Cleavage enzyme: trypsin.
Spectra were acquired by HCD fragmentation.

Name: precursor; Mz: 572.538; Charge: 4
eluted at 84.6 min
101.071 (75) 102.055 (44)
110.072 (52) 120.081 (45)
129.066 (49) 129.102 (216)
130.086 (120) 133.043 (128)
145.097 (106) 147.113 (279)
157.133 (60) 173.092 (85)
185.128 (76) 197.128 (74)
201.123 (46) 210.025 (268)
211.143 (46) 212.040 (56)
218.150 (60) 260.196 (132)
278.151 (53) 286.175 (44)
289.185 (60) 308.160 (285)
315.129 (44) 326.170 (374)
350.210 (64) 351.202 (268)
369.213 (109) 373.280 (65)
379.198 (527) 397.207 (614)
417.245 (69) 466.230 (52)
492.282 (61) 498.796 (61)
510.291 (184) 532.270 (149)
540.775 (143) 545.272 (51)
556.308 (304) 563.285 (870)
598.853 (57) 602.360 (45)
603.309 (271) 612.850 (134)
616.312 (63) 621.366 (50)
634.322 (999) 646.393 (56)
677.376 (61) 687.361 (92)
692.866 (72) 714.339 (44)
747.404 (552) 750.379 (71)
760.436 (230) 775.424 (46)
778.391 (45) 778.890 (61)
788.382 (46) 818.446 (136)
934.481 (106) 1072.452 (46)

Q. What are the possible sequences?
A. ASREKTPLIDLC[Carbamidomethyl]DGQADQAAK - 0.99

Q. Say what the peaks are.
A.
* 147.113 = y1 +K
* 218.150 = y2 +A
* 289.185 = y3 +A
* 145.097 = y3++
* 417.245 = y4 +Q
* 532.270 = y5 +D
* 603.309 = y6 +A
* 788.382 = y8 +GQ
* 498.796 = b9++
* 556.308 = b10++ +D
* 612.850 = b11++ +L
* 692.866 = b12++ +C[Carbamidomethyl]
* 750.379 = b13++ +D
* 778.890 = b14++ +G
* 129.102 = y1-H2O
* 130.086 = y1-NH3
* 201.123 = y2-NH3
* 278.151 = b5-NH3++
* 315.129 = int. QAD
* 101.071 = imm. Q
* 102.055 = imm. E
* 133.043 = imm. C(cam)

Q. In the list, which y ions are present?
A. y1, y2, y3, y4, y5, y6 and y8.

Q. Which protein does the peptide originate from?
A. Constitutive coactivator of PPAR-gamma-like protein 1 (FAM120A, Q9NZB2), residues 814 to 834.